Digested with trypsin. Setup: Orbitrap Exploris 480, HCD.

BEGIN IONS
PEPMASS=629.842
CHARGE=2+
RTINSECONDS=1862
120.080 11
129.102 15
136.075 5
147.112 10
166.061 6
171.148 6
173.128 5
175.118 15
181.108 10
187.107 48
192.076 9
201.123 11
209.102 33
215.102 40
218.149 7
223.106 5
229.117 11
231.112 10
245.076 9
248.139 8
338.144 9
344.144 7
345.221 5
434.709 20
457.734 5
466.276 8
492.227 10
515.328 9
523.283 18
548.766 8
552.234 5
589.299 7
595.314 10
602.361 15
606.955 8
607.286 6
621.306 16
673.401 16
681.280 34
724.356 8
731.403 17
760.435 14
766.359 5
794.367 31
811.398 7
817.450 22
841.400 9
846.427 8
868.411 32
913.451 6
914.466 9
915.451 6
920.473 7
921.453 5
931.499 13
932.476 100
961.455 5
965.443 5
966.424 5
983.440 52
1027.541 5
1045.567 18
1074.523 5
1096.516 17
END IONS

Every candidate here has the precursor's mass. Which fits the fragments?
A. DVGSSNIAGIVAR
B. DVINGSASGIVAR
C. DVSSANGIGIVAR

The answer is B. Ion matches (b and y): 5 for A, 10 for B and 5 for C.

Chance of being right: 99%
Identified fragments:
- 175.118: y1
- 187.107: a2
- 215.102: b2
- 345.221: y3
- 457.734: y10-NH3²⁺
- 515.328: y5
- 602.361: y6
- 673.401: y7
- 760.435: y8
- 817.450: y9
- 914.466: b10
- 931.499: y10
- 1027.541: y11-NH3